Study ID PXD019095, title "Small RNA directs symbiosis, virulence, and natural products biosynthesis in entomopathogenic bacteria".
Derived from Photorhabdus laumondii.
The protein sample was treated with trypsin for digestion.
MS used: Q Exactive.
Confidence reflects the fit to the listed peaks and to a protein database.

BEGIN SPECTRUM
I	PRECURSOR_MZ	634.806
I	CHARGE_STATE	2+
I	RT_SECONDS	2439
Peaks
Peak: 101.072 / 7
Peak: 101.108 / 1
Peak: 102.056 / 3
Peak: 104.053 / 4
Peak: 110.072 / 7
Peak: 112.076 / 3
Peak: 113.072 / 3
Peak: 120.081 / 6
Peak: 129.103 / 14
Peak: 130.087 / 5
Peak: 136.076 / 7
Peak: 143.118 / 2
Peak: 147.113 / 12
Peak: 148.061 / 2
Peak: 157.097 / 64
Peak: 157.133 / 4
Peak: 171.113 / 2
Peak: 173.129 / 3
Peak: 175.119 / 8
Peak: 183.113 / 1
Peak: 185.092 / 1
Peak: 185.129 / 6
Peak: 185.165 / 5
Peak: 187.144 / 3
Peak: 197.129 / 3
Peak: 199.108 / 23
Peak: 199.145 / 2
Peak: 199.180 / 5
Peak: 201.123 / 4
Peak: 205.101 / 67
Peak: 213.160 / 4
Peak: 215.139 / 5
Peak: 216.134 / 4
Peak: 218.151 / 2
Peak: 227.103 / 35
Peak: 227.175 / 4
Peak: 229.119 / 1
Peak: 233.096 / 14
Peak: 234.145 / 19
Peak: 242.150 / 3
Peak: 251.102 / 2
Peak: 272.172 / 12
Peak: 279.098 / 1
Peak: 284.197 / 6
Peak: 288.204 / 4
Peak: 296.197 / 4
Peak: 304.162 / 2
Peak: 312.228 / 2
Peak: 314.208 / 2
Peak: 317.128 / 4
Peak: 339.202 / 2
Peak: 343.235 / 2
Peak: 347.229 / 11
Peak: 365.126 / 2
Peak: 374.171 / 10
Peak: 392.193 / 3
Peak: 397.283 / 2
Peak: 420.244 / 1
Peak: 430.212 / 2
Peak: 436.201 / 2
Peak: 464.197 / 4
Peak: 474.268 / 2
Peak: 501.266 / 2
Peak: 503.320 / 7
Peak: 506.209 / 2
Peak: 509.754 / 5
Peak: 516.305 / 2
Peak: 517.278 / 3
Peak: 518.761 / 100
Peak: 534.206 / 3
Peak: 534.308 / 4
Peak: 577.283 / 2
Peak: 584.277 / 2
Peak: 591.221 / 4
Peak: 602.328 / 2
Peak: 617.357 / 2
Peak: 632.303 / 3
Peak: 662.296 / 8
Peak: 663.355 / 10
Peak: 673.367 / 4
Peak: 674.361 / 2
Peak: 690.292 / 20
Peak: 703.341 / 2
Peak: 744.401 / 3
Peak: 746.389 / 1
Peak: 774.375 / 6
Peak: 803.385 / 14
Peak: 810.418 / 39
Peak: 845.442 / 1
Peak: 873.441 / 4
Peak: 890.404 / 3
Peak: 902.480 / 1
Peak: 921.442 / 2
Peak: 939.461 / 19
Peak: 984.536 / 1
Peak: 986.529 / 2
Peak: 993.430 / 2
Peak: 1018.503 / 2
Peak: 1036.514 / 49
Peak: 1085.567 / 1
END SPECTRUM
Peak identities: 147.113 is y1, 234.145 is y2, 347.229 is y3, 503.320 is y5, 663.355 is y6, 810.418 is y7, 939.461 is y8, 1036.514 is y9, 518.761 is y9 2+, 584.277 is y10 2+, 233.096 is b2, 129.103 is y1-H2O, 130.087 is y1-NH3, 216.134 is y2-H2O, 921.442 is y8-H2O, 1018.503 is y9-H2O, 509.754 is y9-H2O 2+, 205.101 is a2, 157.097 is internal GV, 173.129 is internal IS-CO, 183.113 is internal IS-H2O, 185.165 is internal VI-CO, 199.108 is internal PE-CO, 201.123 is internal IS, 213.160 is internal VI, 227.103 is internal PE, 317.128 is internal C(cam)GV, 365.126 is internal FC(cam)G, 374.171 is internal PEF, 430.212 is internal C(cam)GVI, 464.197 is internal FC(cam)GV, 534.206 is internal PEFC(cam), 591.221 is internal PEFC(cam)G, 690.292 is internal PEFC(cam)GV, 101.108 is Imm-K, 102.056 is Imm-E, 104.053 is Imm-M, 120.081 is Imm-F
Proposed peptide: TMPEFC(cam)GVISK (confidence 0.99)
Chemical formula: C55H89N13O17S2; Theoretical neutral mass: 1267.5941 Da; Explained intensity: 74%; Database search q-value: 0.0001; Order taken from the database: G7-V8